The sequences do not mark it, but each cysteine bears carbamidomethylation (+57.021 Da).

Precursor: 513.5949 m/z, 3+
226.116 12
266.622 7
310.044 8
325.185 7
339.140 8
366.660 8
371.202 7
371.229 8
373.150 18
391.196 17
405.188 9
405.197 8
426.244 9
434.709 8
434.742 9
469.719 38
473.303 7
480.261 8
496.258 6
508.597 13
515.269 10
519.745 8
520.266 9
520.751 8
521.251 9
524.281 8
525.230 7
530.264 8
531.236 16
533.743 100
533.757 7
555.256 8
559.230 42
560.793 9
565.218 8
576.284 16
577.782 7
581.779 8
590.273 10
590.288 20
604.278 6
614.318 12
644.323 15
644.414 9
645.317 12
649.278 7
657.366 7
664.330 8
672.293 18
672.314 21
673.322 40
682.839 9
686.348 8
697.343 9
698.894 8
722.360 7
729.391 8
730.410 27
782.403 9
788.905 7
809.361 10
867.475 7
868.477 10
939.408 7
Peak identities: 473.303 y4+, 730.410 y6+, 867.475 y7+, 373.150 b3+, 559.230 b4+, 672.314 b5+, 809.361 b6+, 405.188 b6++, 469.719 b7++, 533.743 b8++, 590.288 b9++, 697.343 y11-NH3++, 525.230 b8-NH3++, 581.779 b9-NH3++, 531.236 a4+, 644.323 a5+
Candidates:
1. QFD[-18.0106]WLHEQLVNK, likely
Neutral mass: 1537.763 Da

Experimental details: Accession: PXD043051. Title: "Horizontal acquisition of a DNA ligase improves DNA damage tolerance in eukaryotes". Source organism: Adineta vaga. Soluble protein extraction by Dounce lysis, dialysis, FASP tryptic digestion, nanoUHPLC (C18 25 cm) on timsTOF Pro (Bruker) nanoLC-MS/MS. Sample details: material: whole animal soluble protein extract. Protein digestion was performed with trypsin. Source instrument: timsTOF Pro.